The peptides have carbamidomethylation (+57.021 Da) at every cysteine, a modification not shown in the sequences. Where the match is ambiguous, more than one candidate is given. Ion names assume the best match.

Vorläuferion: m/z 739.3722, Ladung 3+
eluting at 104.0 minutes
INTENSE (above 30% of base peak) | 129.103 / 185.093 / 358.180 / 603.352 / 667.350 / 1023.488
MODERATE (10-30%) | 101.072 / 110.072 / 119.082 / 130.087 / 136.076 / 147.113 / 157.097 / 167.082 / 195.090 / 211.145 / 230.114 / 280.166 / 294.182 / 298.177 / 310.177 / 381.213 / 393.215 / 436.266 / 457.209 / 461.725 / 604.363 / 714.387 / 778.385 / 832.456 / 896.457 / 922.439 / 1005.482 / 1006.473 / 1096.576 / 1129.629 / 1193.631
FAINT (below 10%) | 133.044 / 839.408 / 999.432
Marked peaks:
y5	667.350
y5-CH4SO	603.352
y1-H2O	129.103
internal PLM(ox)	358.180
internal PS	185.093
b9	1023.488
y7	896.457
immonium H	110.072
internal PS-H2O	167.082
y3	457.209
b8	922.439
internal PS-CO	157.097
y7-CH4SO	832.456
immonium Q	101.072
y10	1193.631
y6-NH3	778.385
y1-NH3	130.087
b9-H2O	1005.482
y2	310.177
y1	147.113
y10-CH4SO	1129.629
immonium Y	136.076
internal TQ	230.114
b4	436.266
internal PSL-H2O	280.166
y9	1096.576
internal PL	211.145
y3-CH4SO	393.215
internal GH	195.090
internal PSL	298.177
b8²⁺	461.725
Top hit: KLGHNEQDTPSLTQPLM(ox)YK - 99%
PTMs: oxidation on M17
Calculated mass: 2215.0943 Da
Intensity explained: 87%
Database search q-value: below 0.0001
Source protein: oxoglutarate dehydrogenase (succinyl-transferring) (sucA, A0ABR4RIU2)
Protein positions: 465-483
Neutral mass: 2215.095 Da

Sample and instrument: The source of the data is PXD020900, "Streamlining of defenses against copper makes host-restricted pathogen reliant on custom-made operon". Sample source (organism): Bordetella bronchiseptica. Experimental condition: material: cells; medium: Stainer-Scholte medium. enzyme=trypsin. The measurements were made on Q Exactive.